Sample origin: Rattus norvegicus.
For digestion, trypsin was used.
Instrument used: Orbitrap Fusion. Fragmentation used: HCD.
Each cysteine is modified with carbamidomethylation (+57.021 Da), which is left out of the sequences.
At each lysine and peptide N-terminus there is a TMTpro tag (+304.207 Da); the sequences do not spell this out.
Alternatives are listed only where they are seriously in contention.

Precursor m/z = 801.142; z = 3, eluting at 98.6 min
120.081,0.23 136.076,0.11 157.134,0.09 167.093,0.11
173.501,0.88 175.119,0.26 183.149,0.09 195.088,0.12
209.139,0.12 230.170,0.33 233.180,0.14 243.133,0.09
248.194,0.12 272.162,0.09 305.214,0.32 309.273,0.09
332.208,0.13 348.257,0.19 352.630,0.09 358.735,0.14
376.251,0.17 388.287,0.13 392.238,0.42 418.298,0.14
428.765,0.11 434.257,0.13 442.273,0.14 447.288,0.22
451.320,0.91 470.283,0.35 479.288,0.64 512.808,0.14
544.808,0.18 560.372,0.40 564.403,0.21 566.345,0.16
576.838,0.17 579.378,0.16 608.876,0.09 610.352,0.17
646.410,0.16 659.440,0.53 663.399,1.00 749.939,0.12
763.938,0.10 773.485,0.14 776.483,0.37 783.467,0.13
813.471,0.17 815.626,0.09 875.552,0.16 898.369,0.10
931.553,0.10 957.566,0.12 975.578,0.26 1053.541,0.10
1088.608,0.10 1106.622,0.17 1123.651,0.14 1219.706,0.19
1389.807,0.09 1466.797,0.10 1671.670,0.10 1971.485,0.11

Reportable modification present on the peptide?
No, none.

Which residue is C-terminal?
That is lysine (K).

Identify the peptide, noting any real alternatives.
AALVGGTTMIIGHVLPDK (99%)

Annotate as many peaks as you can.
451.320 (y1+) | 566.345 (y2+) | 663.399 (y3+) | 776.483 (y4+) | 875.552 (y5+) | 376.251 (b1+) | 447.288 (b2+) | 560.372 (b3+) | 659.440 (b4+) | 773.485 (b6+) | 975.578 (b8+) | 1106.622 (b9+) | 1219.706 (b10+) | 1389.807 (b12+) | 763.938 (b13++) | 813.471 (b14++) | 957.566 (b8-H2O+) | 1088.608 (b9-H2O+) | 348.257 (a1+) | 167.093 (internal GH-CO) | 195.088 (internal GH) | 305.214 (whole tag)